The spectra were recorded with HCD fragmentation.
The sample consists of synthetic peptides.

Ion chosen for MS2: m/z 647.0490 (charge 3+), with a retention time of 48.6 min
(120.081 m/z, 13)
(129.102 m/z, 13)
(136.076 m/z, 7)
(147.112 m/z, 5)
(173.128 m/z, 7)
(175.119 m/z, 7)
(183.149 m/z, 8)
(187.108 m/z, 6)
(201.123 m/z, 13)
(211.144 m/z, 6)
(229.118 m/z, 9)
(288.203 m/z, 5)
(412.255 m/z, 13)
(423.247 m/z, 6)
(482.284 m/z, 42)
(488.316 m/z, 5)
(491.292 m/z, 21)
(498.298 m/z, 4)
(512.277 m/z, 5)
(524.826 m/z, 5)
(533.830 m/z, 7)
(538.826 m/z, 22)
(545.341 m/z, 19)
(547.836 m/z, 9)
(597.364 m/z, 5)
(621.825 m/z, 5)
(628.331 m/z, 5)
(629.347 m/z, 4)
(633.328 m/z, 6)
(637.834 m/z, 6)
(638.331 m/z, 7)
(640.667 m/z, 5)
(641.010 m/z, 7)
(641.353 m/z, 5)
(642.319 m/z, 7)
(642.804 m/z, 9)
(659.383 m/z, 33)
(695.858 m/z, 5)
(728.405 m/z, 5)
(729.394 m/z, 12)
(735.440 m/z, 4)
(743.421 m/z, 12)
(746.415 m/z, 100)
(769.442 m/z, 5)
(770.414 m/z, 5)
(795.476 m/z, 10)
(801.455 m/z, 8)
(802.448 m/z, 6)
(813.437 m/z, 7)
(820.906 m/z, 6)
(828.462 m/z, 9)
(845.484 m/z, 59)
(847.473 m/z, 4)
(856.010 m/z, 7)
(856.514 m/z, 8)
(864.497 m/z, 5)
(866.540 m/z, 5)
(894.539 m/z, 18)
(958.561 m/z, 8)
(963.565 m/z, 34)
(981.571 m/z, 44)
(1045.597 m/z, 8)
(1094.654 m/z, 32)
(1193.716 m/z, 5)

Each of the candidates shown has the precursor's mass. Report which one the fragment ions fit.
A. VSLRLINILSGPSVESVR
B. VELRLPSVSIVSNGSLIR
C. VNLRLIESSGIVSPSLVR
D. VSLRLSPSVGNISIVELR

Option B: VELRLPSVSIVSNGSLIR. Matched b and y ions by option: 3 for A, 21 for B, 1 for C and 3 for D.

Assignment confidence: 99%
Peak labels:
  175.119 y1+
  288.203 y2+
  488.316 y4+
  545.341 y5+
  659.383 y6+
  746.415 y7+
  845.484 y8+
  423.247 y8++
  958.561 y9+
  1045.597 y10+
  856.010 y16++
  229.118 b2+
  498.298 b4+
  795.476 b7+
  894.539 b8+
  981.571 b9+
  491.292 b9++
  1094.654 b10+
  547.836 b10++
  1193.716 b11+
  597.364 b11++
  728.405 y7-H2O+
  729.394 y7-NH3+
  828.462 y8-NH3+
  963.565 b9-H2O+
  482.284 b9-H2O++
  538.826 b10-H2O++
  201.123 a2+
  866.540 a8+
  183.149 LP-CO internal
  187.108 SV internal
  211.144 LP internal
  856.514 y16++ isotope